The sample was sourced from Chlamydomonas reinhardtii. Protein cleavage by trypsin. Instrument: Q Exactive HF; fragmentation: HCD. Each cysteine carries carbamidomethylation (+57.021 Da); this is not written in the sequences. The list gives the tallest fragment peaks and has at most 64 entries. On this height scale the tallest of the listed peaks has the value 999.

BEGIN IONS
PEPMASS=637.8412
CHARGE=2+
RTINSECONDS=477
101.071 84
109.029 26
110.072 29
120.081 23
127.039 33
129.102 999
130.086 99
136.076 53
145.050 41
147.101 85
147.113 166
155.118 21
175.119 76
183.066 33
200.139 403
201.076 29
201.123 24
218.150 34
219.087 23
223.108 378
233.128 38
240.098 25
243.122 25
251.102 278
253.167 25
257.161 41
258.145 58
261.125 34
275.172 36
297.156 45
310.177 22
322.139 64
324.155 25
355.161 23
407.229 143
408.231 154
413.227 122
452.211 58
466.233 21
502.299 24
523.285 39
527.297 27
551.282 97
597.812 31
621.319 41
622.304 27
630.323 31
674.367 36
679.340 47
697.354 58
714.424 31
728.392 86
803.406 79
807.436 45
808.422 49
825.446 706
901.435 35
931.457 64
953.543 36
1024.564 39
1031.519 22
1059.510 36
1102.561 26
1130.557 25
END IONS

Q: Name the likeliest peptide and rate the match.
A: SYAKPPEQVQK
Reliability: confident

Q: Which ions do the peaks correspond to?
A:
Imm-Q: 101.07
y1-H2O: 129.10
y1-NH3: 130.09
Imm-Y: 136.08
y1: 147.11
int(AK): 200.14
a2: 223.11
b2: 251.10
y2-H2O: 257.16
y2-NH3: 258.15
y2: 275.17
b3: 322.14
int(PPE): 324.16
int(PEQ): 355.16
y7++: 413.23
int(PPEQ): 452.21
y4: 502.30
int(PPEQV): 551.28
int(PPEQVQ): 679.34
y6: 728.39
y7-H2O: 807.44
y7-NH3: 808.42
y7: 825.45
b8: 901.44
y8: 953.54